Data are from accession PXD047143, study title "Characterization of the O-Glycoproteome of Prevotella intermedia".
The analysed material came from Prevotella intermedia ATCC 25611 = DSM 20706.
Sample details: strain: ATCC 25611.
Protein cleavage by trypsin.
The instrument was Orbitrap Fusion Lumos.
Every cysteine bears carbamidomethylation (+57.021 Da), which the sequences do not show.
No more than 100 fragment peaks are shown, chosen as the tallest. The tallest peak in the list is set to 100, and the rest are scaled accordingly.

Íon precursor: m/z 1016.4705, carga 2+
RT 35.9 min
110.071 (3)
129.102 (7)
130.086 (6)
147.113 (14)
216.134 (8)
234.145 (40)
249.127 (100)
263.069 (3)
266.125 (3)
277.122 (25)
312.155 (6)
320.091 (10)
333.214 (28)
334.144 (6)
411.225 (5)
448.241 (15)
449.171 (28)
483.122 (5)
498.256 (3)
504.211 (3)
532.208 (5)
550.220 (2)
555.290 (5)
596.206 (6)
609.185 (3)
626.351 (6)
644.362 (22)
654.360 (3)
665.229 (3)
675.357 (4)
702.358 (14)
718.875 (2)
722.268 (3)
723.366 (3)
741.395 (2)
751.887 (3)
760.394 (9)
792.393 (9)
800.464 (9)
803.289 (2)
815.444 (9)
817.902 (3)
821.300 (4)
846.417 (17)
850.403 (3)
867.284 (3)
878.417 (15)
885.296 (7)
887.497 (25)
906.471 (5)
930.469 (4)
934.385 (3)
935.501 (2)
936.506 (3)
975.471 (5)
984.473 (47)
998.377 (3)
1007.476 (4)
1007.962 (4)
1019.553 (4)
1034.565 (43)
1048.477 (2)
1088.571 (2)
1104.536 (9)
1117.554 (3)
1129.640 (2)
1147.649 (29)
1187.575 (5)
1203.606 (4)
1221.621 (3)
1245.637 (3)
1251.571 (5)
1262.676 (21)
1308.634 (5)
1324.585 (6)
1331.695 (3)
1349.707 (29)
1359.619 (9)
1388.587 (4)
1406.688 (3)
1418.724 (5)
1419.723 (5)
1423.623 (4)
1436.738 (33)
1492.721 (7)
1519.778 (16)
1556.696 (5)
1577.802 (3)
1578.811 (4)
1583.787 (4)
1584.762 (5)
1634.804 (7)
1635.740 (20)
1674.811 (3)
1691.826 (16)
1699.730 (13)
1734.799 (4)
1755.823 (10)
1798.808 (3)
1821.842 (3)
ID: M(+31.99)IGDM(+15.99)SSDIFSRPVDVSK
Est. probability: 85%
Not ruled out: other - 15%
Calculated monoisotopic mass: 2030.9289 Da; Error: -1.2 ppm; Explained intensity: 81%; Cleavages seen: 15 of 17; Protein: Phosphoserine aminotransferase (serC, A0A2D3L5L3); Observed mass: 2030.926 Da; Order not fixed by the main ion series: M1-I2, P13-V14
Ion assignments:
- y1-H2O, 129.102
- y1-NH3, 130.086
- y1, 147.113
- y2-H2O, 216.134
- y2, 234.145
- a2, 249.127
- int(DM(+15.99)), 263.069
- b2, 277.122
- int(PVD), 312.155
- int(GDM(+15.99)), 320.091
- y3, 333.214
- b3, 334.144
- int(PVDV), 411.225
- y4, 448.241
- b4, 449.171
- int(PVDVS), 498.256
- b5-CH4SO, 532.208
- b5, 596.206
- y6-H2O, 626.351
- y6, 644.362
- b6-H2O, 665.229
- y12++, 675.357
- y13++, 718.875
- y14-CH4SO++, 760.394
- y14++, 792.393
- y7, 800.464
- b8-CH4SO, 821.300
- y16-CH4SO++, 846.417
- b8-H2O, 867.284
- y16++, 878.417
- b8, 885.296
- y8, 887.497
- b9-CH4SO, 934.385
- parent-CH4SO++, 984.473
- b9, 998.377
- parent-H2O++, 1007.476
- parent-NH3++, 1007.962
- y9, 1034.565
- y10-H2O, 1129.640
- y10, 1147.649
- y11, 1262.676
- b12-CH4SO, 1324.585
- y12-H2O, 1331.695
- y12, 1349.707
- b12, 1388.587
- y13-H2O, 1418.724
- y13-NH3, 1419.723
- y13, 1436.738
- y14-CH4SO, 1519.778
- y14, 1583.787
- y15-CH4SO, 1634.804
- b15-CH4SO, 1635.740
- y16-CH4SO, 1691.826
- b15, 1699.730
- b16-CH4SO, 1734.799
- y16, 1755.823
- b16, 1798.808
- b17-CH4SO, 1821.842